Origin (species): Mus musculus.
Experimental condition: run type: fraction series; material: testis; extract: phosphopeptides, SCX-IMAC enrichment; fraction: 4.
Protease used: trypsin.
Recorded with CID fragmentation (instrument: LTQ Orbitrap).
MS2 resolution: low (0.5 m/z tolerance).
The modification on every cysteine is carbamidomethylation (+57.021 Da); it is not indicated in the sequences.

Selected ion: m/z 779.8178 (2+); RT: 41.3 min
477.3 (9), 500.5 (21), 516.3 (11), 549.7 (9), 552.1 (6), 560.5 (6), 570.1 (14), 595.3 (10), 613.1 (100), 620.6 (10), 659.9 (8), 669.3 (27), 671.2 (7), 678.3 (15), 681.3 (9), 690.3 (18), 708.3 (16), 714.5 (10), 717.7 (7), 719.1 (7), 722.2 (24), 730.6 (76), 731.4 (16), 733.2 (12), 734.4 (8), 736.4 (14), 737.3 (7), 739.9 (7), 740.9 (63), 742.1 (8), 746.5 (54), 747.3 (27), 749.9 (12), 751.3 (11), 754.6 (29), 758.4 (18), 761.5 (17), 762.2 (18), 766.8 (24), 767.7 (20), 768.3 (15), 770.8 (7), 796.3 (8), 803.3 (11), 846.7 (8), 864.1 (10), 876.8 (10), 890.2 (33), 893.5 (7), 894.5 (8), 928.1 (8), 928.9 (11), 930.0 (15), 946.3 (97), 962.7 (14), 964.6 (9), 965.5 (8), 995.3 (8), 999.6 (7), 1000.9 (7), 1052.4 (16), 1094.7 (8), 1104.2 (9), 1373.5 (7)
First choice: [Gln->pyro-Glu]-QELTDVNYPS[Phospho]DKS - uncertain, 60%; [Gln->pyro-Glu]-QELTDVNYPSDKS[Phospho] - outside chance, 35%
The site of the modification is ambiguous.
Source protein: NAD-dependent protein deacetylase sirtuin-1 (Sirt1, Q923E4)
Position in protein: 725-737
Organism: Mus musculus
Neutral mass: 1557.621 Da
Peak identities (first sequence): 552.1 is b5-H2O; 570.1 is b5; 613.1 is y5; 659.9 is y11^2+; 669.3 is b6; 678.3 is y6-H3PO4 or b12-H3PO4^2+; 730.6 is parent-H3PO4^2+; 770.8 is parent-H2O^2+; 890.2 is y7; 946.3 is b8; 1104.2 is y9